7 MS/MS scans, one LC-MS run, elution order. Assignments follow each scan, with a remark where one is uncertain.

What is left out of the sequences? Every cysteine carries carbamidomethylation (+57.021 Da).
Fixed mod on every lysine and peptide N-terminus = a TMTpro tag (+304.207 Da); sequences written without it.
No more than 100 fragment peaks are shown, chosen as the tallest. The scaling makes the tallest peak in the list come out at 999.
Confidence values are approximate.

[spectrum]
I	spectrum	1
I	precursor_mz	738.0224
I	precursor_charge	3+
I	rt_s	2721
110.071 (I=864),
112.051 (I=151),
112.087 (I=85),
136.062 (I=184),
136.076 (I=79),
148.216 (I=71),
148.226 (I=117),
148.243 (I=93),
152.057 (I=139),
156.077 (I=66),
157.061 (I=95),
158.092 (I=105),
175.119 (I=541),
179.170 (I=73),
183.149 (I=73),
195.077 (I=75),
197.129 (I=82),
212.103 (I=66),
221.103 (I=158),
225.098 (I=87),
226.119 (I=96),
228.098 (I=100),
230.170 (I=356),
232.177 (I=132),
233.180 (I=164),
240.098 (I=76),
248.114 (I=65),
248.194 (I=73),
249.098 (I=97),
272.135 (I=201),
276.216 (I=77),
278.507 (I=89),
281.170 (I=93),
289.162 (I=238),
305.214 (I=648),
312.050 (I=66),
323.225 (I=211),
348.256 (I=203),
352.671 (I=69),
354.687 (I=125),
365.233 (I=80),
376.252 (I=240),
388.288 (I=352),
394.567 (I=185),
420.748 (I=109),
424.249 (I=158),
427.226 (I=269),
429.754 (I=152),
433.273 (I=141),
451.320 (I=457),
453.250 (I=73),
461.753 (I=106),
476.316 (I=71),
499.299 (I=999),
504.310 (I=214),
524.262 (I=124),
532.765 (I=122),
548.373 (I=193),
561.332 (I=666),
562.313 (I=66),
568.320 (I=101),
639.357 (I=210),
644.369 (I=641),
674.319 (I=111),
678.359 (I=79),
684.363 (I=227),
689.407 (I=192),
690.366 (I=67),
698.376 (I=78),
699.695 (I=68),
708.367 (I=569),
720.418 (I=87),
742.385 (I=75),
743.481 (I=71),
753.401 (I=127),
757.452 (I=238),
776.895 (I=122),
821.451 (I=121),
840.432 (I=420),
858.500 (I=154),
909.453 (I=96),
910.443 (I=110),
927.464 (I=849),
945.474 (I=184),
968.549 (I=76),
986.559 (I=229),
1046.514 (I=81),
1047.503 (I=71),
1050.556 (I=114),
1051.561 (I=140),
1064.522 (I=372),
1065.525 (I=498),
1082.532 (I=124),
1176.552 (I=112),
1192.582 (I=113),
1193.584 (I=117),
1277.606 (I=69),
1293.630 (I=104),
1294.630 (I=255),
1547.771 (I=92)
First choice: AGAGM(ox)ITQHSSNAS(ph)PINR
Match confidence: 99%
Modified residues: oxidation on M5 and phosphorylation on S14
Chemical formula: C81[13C]7H148N27[15N]2O33PS
Precursor mass error: +1.2 ppm
Intensity explained: 54%
Neutral mass: 2211.045 Da
Stretches of unproven order: T7-Q8, H9-S14, P15-I16
Peak labels:
110.071: imm H
112.087: imm R-NH3
158.092: y1-NH3
175.119: y1
225.098: internal-HS
272.135: y2-NH3
289.162: y2
305.214: intact tag
348.256: a1
376.252: b1
433.273: b2
476.316: a3
499.299: y4
504.310: b3
532.765: y10-H3PO4^2+
561.332: b4
568.320: y5-H3PO4
639.357: y6-H3PO4
644.369: b5-CH4SO
708.367: b5
753.401: y7-H3PO4
757.452: b6-CH4SO
821.451: b6
840.432: y8-H3PO4
858.500: b7-CH4SO
927.464: y9-H3PO4
986.559: b8-CH4SO
1050.556: b8
1051.561: b8 isotope
1064.522: y10-H3PO4
1192.582: y11-H3PO4
1193.584: y11-H3PO4 isotope
1293.630: y12-H3PO4

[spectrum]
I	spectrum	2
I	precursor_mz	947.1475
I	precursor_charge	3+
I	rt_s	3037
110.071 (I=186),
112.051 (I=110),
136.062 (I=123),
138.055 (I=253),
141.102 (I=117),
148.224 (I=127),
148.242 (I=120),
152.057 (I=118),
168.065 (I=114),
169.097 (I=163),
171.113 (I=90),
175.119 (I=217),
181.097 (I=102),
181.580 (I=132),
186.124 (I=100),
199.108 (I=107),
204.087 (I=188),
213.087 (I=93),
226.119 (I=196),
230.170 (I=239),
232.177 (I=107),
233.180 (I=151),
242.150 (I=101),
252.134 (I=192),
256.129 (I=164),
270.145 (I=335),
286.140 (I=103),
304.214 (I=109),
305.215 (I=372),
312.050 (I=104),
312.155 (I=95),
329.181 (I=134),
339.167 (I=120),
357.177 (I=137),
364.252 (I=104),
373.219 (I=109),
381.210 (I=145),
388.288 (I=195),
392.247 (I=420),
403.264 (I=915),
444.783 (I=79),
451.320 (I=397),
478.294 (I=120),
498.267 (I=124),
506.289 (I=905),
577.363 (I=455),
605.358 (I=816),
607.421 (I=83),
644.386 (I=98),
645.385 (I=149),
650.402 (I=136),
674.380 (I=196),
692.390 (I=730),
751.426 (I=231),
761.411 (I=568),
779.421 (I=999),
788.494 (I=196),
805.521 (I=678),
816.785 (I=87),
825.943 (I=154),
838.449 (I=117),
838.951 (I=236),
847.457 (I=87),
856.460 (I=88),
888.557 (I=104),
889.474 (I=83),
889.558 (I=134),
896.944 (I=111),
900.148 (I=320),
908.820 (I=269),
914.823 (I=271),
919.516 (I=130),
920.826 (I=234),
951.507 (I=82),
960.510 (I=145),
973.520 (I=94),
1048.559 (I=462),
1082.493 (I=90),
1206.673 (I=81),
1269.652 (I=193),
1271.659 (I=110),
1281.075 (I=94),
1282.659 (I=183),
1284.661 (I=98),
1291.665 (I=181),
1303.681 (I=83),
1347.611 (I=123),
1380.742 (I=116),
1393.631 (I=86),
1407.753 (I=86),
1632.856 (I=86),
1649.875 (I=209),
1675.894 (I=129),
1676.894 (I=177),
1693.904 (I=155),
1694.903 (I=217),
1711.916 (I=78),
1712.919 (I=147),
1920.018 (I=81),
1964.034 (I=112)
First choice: SNVSSPATPTASSSSSTT(ph)PTRK
Match confidence: 85%
Other contenders: another sequence or form - 15%
Modified residues: phosphorylation on T18
Chemical formula: C102[13C]14H198N29[15N]4O46P
Precursor mass error: -1.8 ppm
Intensity explained: 54%
Neutral mass: 2838.421 Da
Stretches of unproven order: P6-T8, P9-T18, P19-T20
Peak labels:
141.102: internal-PA-CO
169.097: internal-PA
171.113: internal-TP-CO
181.097: internal-TP-H2O
199.108: internal-TP
252.134: internal-PAT-H2O
256.129: internal-SPA
270.145: internal-PAT
304.214: y2^2+
305.215: intact tag
357.177: internal-SPAT
364.252: a1
392.247: b1
403.264: y4^2+
444.783: y5-H3PO4^2+
451.320: y1
478.294: a2
506.289: b2
577.363: a3
605.358: b3
607.421: y2
674.380: b4-H2O
692.390: b4
751.426: a5
761.411: b5-H2O
779.421: b5
788.494: y4-NH3
805.521: y4
847.457: y14-H3PO4^2+
888.557: y5-H3PO4
1048.559: b8
1693.904: y14-H3PO4
1694.903: y14-H3PO4 isotope

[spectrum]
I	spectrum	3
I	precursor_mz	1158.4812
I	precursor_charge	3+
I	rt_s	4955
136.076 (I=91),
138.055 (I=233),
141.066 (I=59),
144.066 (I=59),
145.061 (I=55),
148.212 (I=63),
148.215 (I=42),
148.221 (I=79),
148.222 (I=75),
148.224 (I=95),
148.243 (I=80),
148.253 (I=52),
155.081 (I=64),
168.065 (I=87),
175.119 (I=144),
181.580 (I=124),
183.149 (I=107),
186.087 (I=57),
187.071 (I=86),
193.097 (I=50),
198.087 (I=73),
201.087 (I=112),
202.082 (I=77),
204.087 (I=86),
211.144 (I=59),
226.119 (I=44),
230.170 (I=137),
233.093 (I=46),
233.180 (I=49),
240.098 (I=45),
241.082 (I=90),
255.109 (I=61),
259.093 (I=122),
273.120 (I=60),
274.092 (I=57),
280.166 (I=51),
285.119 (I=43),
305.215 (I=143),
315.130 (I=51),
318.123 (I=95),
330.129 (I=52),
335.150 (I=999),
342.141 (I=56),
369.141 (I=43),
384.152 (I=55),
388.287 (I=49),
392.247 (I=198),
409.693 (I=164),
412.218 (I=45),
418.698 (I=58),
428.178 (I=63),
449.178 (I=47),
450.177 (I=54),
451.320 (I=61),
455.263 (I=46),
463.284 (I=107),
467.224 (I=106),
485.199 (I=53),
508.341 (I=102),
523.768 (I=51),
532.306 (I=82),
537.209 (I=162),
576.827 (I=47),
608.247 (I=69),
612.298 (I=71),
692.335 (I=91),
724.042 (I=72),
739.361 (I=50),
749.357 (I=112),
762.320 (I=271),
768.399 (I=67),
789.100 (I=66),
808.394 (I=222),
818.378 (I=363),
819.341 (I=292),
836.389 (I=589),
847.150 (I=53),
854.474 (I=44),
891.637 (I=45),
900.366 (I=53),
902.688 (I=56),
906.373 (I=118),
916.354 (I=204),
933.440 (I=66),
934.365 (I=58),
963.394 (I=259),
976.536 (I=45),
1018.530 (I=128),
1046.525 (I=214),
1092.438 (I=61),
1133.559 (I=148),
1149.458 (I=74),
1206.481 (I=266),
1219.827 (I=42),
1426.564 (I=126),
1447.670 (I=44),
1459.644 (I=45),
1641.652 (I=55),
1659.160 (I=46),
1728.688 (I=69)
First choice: SAS(ph)CGSPLSGGAEEASGGTGYGGEGSGPGASDCR
Match confidence: 98%
Modified residues: phosphorylation on S3
Chemical formula: C127[13C]7H211N40[15N]2O60PS2
Precursor mass error: +3.2 ppm
Intensity explained: 61%
Neutral mass: 3472.422 Da
Stretches of unproven order: S3-S6, P7-E14, G17-T19, G20-Y21, P28-G29
Peak labels:
136.076: imm Y
145.061: internal-GS
155.081: internal-GP
175.119: y1
183.149: internal-PL-CO
186.087: internal-GGA
187.071: internal-GE
201.087: internal-AE
202.082: internal-SGG
211.144: internal-PL
226.119: internal-PGA
241.082: internal-EE-H2O
259.093: internal-EE
273.120: internal-SGGA
305.215: intact tag
315.130: internal-GGAE
318.123: y2-NH3
330.129: internal-AEE
335.150: y2
392.247: b1
412.218: internal-PLSGG
428.178: internal-PGASD
450.177: y3
463.284: b2
532.306: b3-H3PO4
537.209: y4
608.247: y5
692.335: b4-H3PO4
749.357: b5-H3PO4
762.320: y7
819.341: y8
836.389: b6-H3PO4
900.366: y20^2+
906.373: y9
916.354: b6-H2O
933.440: b7-H3PO4
934.365: b6
963.394: y10
1046.525: b8-H3PO4
1092.438: y11
1133.559: b9-H3PO4
1149.458: y12
1206.481: y13
1426.564: y15
1447.670: b13-H3PO4
1641.652: y18
1728.688: y19

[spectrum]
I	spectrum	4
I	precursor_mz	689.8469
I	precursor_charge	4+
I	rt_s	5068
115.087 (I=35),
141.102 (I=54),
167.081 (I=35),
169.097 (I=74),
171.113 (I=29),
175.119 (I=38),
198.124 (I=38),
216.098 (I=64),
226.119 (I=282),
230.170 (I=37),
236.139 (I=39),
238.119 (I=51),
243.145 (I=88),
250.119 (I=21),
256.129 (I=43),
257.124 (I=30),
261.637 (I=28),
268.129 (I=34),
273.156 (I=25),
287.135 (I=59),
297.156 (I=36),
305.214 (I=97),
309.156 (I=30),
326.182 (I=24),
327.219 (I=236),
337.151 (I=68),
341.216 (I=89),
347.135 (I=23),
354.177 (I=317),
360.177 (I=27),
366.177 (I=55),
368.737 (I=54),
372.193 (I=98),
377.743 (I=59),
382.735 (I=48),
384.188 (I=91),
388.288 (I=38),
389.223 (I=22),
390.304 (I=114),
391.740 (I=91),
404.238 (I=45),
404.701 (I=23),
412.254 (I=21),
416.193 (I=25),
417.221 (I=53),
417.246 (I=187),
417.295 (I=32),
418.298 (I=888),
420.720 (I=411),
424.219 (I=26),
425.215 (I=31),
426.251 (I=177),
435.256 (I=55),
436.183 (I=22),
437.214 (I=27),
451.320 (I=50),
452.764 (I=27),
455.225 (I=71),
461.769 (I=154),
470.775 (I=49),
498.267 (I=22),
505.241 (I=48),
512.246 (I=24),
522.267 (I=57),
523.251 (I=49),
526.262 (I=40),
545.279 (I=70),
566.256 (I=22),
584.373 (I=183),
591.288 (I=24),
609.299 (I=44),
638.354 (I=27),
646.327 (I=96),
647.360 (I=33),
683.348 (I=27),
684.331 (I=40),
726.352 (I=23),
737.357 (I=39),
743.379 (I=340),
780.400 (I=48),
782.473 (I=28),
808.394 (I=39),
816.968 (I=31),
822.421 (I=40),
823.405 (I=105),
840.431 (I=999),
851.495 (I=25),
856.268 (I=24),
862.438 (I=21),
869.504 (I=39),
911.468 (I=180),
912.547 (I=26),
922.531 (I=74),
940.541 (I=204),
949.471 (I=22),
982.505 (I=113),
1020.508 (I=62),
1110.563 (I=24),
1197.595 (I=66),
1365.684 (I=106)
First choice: LPS(ph)PTSAPQQPASQAAPPTQGQGR
Match confidence: 99%
Modified residues: phosphorylation on S3
Chemical formula: C108[13C]7H188N33[15N]2O41P
Precursor mass error: -1.1 ppm
Intensity explained: 69%
Neutral mass: 2755.358 Da
Stretches of unproven order: P2-Q10, P11-A12, G21-G23
Peak labels:
141.102: internal-AP-CO
169.097: internal-AP
175.119: y1
198.124: internal-PQ-CO
216.098: internal-SQ
226.119: internal-PQ
238.119: internal-SAP-H2O
256.129: internal-SAP
257.124: internal-QQ
287.135: internal-ASQ
297.156: internal-APQ
305.214: intact tag
354.177: internal-PQQ
372.193: y7^2+
384.188: internal-SAPQ
390.304: a1
417.221: y4
418.298: b1
420.720: y8^2+
424.219: internal-PPTQ
425.215: internal-APQQ
455.225: internal-PASQA
512.246: internal-PTQGQ
522.267: internal-PQQPA
526.262: internal-PASQAA
545.279: y5
584.373: b3-H3PO4
609.299: internal-PQQPAS
646.327: y6
683.348: y14^2+
726.352: y7-NH3
743.379: y7
782.473: b5-H3PO4
822.421: y8-H2O
823.405: y8-NH3
840.431: y8
862.438: b5-H2O
869.504: b6-H3PO4
911.468: y9
940.541: b7-H3PO4
949.471: b6-H2O
982.505: y10
1020.508: b7-H2O
1110.563: y11
1197.595: y12
1365.684: y14

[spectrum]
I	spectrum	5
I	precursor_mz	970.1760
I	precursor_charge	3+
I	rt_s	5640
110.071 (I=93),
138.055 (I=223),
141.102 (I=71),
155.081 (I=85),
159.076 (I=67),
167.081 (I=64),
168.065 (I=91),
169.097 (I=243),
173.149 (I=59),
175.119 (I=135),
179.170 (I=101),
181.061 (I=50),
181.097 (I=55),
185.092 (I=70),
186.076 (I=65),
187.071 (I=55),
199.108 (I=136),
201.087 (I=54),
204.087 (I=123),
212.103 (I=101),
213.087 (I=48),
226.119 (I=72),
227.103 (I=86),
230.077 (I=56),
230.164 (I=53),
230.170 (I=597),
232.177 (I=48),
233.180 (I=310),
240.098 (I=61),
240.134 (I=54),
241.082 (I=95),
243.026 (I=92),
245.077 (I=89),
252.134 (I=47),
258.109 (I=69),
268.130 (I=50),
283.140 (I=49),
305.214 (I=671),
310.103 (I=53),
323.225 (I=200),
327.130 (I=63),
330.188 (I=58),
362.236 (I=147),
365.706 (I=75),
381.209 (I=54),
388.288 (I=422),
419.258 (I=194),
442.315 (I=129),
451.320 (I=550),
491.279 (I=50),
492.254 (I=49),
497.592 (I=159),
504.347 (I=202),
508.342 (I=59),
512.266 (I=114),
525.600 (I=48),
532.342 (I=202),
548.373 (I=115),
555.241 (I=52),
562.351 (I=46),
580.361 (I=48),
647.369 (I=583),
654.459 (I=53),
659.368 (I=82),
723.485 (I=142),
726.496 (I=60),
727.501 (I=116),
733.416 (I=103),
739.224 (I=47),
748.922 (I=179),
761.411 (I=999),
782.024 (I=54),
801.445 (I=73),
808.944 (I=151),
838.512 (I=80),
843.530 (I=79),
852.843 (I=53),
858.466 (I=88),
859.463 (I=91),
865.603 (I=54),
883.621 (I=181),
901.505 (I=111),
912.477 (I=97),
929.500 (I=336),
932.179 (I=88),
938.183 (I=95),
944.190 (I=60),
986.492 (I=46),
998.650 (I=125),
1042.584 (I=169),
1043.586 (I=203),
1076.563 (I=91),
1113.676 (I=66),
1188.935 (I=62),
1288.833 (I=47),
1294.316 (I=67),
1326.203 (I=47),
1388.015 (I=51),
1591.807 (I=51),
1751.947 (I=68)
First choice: GGIDNPAITS(ph)DQELDDKK
Match confidence: 60%
Other contenders: GGIDNPAIT(ph)SDQELDDKK - 35%
Positional isomers that this scan does not fully resolve.
Neutral mass: 2907.506 Da
Peak labels, taking the likeliest candidate:
283.140: internal-NPA
305.214: intact tag
327.130: internal-DNP
362.236: b1
419.258: b2
442.315: y2^2+
451.320: y1
504.347: a3
532.342: b3
647.369: b4
733.416: a5
761.411: b5
858.466: b6
859.463: b6 isotope
883.621: y2
901.505: a7
912.477: b7-NH3
929.500: b7
998.650: y3
1042.584: b8
1043.586: b8 isotope
1113.676: y4

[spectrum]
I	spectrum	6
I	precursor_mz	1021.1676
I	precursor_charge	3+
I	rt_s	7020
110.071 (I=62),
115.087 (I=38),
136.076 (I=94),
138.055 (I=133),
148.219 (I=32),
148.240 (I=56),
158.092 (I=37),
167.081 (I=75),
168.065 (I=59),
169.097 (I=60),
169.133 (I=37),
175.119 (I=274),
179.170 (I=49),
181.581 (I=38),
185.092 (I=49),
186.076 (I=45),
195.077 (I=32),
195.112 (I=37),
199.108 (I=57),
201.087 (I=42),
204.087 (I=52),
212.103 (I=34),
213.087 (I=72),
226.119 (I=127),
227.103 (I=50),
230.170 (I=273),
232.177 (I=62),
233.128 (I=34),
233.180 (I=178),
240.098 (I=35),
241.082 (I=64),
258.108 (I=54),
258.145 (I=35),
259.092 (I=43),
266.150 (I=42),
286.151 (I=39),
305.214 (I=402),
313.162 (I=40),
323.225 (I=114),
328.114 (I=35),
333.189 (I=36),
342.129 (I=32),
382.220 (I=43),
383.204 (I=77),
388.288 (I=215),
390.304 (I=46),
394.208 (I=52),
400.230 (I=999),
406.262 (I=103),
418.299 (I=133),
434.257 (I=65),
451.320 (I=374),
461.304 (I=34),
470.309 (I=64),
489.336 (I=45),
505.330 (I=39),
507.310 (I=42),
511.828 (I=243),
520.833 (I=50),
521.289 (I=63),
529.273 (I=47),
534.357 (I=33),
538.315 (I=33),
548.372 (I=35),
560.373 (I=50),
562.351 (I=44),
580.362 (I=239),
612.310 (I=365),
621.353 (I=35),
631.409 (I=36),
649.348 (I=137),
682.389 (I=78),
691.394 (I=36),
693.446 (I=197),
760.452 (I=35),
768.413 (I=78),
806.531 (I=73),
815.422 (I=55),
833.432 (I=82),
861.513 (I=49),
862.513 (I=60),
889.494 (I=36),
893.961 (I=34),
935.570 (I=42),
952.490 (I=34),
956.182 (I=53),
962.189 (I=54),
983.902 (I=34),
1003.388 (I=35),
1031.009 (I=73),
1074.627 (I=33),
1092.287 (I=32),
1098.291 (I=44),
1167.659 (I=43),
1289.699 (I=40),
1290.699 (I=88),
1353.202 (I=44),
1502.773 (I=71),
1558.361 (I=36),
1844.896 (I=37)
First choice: TTKT(ph)PEDGDYS(ph)YEIIEK
Match confidence: 95%
Modified residues: phosphorylation on T4 and phosphorylation on S11
Chemical formula: C111[13C]21H210N22[15N]6O49P2
Precursor mass error: +0.2 ppm
Intensity explained: 26%
Neutral mass: 3060.481 Da
Stretches of unproven order: T4-Y12
Peak labels:
136.076: imm Y
305.214: intact tag
342.129: internal-PED
406.262: b1
451.320: y1
461.304: b3-H2O^2+
470.309: b3^2+
507.310: b2
511.828: b4-H3PO4^2+
562.351: y2-H2O
580.362: y2
682.389: b7-H3PO4^2+
693.446: y3
768.413: b9-H3PO4^2+
806.531: y4
935.570: y5
1167.659: y7-H3PO4
1502.773: y10-H3PO4

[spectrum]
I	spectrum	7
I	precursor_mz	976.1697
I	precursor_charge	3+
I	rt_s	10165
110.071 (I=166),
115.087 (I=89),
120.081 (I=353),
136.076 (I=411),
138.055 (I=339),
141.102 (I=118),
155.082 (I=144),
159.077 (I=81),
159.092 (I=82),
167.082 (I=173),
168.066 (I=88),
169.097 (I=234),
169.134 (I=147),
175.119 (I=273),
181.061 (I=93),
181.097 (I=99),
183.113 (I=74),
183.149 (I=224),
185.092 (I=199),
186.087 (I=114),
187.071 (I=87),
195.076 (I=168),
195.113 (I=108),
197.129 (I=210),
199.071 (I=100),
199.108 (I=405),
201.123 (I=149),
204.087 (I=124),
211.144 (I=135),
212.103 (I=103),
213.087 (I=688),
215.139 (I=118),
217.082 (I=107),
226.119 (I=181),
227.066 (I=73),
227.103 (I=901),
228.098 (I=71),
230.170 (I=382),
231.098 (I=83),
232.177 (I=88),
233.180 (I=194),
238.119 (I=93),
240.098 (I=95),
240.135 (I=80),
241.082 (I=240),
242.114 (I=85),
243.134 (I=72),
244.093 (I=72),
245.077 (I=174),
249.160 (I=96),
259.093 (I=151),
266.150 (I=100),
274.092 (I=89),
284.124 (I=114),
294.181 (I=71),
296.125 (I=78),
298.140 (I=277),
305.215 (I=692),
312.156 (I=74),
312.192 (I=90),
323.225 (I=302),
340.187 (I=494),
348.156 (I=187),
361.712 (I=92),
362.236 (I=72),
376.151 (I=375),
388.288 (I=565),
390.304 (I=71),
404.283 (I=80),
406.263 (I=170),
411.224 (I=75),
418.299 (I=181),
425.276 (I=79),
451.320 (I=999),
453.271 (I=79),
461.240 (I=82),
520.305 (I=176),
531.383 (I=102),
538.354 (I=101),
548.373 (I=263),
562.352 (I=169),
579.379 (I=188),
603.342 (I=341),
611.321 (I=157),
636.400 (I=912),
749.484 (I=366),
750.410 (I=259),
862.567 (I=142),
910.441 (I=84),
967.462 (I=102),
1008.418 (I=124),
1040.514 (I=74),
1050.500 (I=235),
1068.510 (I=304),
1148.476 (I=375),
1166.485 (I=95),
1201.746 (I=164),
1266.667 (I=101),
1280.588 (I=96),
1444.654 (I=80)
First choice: TNT(ph)FCGTPDYIAPEILLGQK
Match confidence: 99%
Modified residues: phosphorylation on T3
Chemical formula: C116[13C]14H207N26[15N]4O41PS
Precursor mass error: +1.0 ppm
Intensity explained: 40%
Neutral mass: 2925.487 Da
Stretches of unproven order: T3-C5, G6-T7, P8-A12, P13-I15
Peak labels:
120.081: imm F
136.076: imm Y
298.140: internal-APE
305.215: intact tag
340.187: internal-PEI
376.151: internal-PDY
406.263: b1
411.224: internal-IAPE
451.320: y1
453.271: internal-PEIL
520.305: b2
562.352: y2-NH3
579.379: y2
603.342: b3-H3PO4
636.400: y3
749.484: y4
750.410: b4-H3PO4
862.567: y5
910.441: b5-H3PO4
967.462: b6-H3PO4
1008.418: b5
1068.510: b7-H3PO4
1148.476: b7-H2O
1166.485: b7
1201.746: y8
1280.588: b9-H3PO4

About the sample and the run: Organism(s): Homo sapiens. Organoids were sonicated and digested with trypsin on S-Traps, then labelled in five TMTpro 16-plexes with a pooled reference channel. Peptides were split for high-pH reverse-phase fractionation (8 fractions) and Fe-NTA phosphopeptide enrichment (5 fractions), then analysed on an Orbitrap Fusion Lumos. Conditions of this sample: material: cortical organoids. The proteins had been digested by trypsin. Instrument: Orbitrap Fusion Lumos, HCD.